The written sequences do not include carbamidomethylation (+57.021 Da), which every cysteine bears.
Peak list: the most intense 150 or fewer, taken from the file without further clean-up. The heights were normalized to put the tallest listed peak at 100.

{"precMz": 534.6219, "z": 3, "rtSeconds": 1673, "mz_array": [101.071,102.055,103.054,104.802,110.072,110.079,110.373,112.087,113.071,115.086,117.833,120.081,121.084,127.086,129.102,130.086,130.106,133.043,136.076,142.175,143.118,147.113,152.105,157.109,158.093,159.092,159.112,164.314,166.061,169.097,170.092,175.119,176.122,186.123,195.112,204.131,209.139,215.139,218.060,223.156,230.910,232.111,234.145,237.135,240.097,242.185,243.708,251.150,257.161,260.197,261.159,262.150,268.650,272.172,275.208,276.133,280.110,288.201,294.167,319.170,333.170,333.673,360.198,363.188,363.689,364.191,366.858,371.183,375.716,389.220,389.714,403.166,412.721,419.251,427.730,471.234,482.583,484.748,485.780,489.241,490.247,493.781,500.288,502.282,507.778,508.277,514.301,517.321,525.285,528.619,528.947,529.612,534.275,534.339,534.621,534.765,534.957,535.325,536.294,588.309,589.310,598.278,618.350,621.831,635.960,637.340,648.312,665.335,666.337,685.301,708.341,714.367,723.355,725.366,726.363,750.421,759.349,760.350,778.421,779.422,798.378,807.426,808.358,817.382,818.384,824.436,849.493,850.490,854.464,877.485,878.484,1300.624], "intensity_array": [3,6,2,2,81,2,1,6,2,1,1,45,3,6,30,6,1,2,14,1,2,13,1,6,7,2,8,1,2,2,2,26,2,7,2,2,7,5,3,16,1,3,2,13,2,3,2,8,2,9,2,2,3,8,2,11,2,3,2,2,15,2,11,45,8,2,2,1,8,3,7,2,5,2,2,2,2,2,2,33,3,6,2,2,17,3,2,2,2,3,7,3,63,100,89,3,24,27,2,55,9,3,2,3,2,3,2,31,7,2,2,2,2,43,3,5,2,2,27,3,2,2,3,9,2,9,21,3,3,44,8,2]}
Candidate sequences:
* RHLEEIVHVEQGR (confidence 0.99)
Chemical formula: C68H112N24O21 | Precursor mass error: +0.3 ppm | Matched intensity: 60% | Cleavages seen: 10 of 12 | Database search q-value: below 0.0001 | Source protein: AMP deaminase 2 (AMPD2, Q01433) | Protein positions: 386-398 | Taxon: Homo sapiens
Peak assignments:
  101.07 Imm-Q
  102.06 Imm-E
  110.07 Imm-H
  112.09 Imm-R-NH3
  157.11 y_1-H2O
  158.09 y_1-NH3
  175.12 y_1
  176.12 y_1 isotope
  204.13 b_3^2
  209.14 int(VH-CO)
  223.16 int(HL-CO)
  237.14 int(VH)
  251.15 int(HL)
  268.65 b_4^2
  294.17 b_2
  333.17 b_5^2
  333.67 b_5^2 isotope
  360.20 y_3
  363.19 y_6^2
  363.69 y_6^2 isotope
  364.19 y_6^2 2nd isotope
  389.71 b_6^2
  412.72 y_7^2
  471.23 y_4-H2O
  489.24 y_4
  490.25 y_4 isotope
  507.78 b_8^2
  508.28 b_8^2 isotope
  528.62 parent-H2O^3
  528.95 parent-NH3^3
  534.62 parent^3
  534.96 parent^3 isotope
  536.29 b_4
  588.31 y_5
  589.31 y_5 isotope
  621.83 b_10^2
  637.34 a_5
  648.31 b_5-NH3
  665.34 b_5
  666.34 b_5 isotope
  708.34 y_6-NH3
  714.37 b_12^2
  725.37 y_6
  726.36 y_6 isotope
  750.42 a_6
  778.42 b_6
  779.42 b_6 isotope
  824.44 y_7
  849.49 a_7
  850.49 a_7 isotope
  877.49 b_7
  878.48 b_7 isotope

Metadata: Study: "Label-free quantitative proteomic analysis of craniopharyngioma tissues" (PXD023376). Sample organism: Homo sapiens. Conditions of this sample: material: tumor tissue; clinical group: adamantinomatous craniopharyngioma. The digestion used trypsin. Fragment spectra were generated by HCD and measured on Q Exactive Plus.